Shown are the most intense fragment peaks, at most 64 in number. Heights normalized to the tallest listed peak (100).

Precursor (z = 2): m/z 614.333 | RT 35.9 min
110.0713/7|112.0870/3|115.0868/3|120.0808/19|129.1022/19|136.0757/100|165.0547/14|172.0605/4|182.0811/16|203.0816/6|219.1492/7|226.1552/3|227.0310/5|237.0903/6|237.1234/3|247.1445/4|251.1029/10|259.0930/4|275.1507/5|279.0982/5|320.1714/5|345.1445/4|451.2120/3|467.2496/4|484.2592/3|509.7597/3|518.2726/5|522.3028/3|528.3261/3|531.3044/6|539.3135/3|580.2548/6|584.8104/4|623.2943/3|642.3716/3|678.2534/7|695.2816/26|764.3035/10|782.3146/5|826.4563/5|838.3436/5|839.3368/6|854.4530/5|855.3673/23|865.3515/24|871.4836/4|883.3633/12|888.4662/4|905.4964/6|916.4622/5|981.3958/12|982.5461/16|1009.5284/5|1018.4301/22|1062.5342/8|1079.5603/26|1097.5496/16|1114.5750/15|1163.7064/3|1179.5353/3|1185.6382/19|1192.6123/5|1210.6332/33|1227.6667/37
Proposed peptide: RRYTEFRSL
Estimated confidence: strong, 85%
Competing matches: other - very weak, 15%
Chemical formula: C54H86N18O15; Theoretical neutral mass: 1226.6520 Da; Matched intensity: 25%; Bond coverage: 2 of 8; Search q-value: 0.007; Species: Homo sapiens; Neutral mass: 1226.651 Da; Stretches of unproven order: R1-E5, F6-R7, S8-L9
Peak annotations: 522.3028 is y4, 1009.5284 is b7, 1227.6667 is prec, 112.0870 is Imm-R-NH3, 120.0808 is Imm-F, 136.0757 is Imm-Y
Apparently also in the isolation window: RYMEDSTYY [z=2] - 182.0811 is y1, 320.1714 is b2, 345.1445 is y2, 451.2120 is b3, 580.2548 is b4, 695.2816 is b5, 782.3146 is b6, 883.3633 is b7

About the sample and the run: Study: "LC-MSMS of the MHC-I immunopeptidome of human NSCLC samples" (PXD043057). Organism: Homo sapiens. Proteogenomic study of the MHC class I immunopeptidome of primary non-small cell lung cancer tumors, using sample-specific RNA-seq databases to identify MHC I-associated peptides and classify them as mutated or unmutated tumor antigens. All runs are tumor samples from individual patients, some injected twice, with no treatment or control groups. Sample conditions: material: lung tumor tissue; clinical group: non-small cell lung carcinoma; extract: MHC class I immunoprecipitation (W6/32), eluted peptides. Proteolytic digestion was not part of the sample preparation. The instrument was orbitrap.